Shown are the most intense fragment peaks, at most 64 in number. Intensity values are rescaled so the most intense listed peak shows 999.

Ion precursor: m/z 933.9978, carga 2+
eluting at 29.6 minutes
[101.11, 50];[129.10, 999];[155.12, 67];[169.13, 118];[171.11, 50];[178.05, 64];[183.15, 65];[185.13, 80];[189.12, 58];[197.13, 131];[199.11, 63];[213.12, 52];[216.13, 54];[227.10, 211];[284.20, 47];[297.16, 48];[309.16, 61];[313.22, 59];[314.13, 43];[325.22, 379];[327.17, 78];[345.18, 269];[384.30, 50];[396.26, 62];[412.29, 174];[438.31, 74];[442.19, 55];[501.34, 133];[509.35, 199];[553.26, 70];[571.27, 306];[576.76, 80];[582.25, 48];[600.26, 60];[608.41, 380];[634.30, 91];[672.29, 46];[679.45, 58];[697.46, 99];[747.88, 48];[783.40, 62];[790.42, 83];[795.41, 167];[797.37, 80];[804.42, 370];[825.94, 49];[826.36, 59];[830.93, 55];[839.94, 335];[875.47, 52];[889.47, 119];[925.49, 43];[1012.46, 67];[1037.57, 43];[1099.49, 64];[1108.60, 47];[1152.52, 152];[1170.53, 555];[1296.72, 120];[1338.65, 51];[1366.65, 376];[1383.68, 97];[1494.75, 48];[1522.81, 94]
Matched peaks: 189.12 -> y2, 501.34 -> y5, 697.46 -> y7, 1296.72 -> y13, 1522.81 -> y15, 216.13 -> b2, 345.18 -> b3, 571.27 -> b5, 797.37 -> b7, 1012.46 -> b9, 1099.49 -> b10, 1170.53 -> b11, 634.30 -> b12 2+, 1366.65 -> b13, 1494.75 -> b14, 747.88 -> b14 2+, 804.42 -> b15 2+, 839.94 -> b16 2+, 889.47 -> b17 2+, 171.11 -> y2-H2O, 199.11 -> b2-NH3, 327.17 -> b3-H2O, 553.26 -> b5-H2O, 1152.52 -> b11-H2O, 576.76 -> b11-H2O 2+, 795.41 -> b15-H2O 2+, 830.93 -> b16-H2O 2+, 101.11 -> a1, 1338.65 -> a13, 925.49 -> prec-NH3 2+, 169.13 -> int PV-CO, 185.13 -> int IA, 197.13 -> int PV, 227.10 -> int EP, 284.20 -> int IAV, 313.22 -> int KIA, 314.13 -> int SEP, 325.22 -> int PVK, 396.26 -> int APVK, 412.29 -> int VKIA, 438.31 -> int PVKI, 442.19 -> int PESQ, 509.35 -> int PVKIA, 600.26 -> int PESQSA, 608.41 -> int PVKIAV
Rank 1: KSEPEPESQSAPVKIAVA
Estimated probability: 99%
Mass error: +4.1 ppm
Share of listed intensity explained: 75%
Backbone bonds with an ion: 13 of 17
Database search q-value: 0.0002

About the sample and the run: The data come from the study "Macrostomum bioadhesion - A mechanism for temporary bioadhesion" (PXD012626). Sample organism: Macrostomum lignano. Peptides were produced with Lys-N as the protease. Mass spectrometer Q Exactive, fragmentation HCD.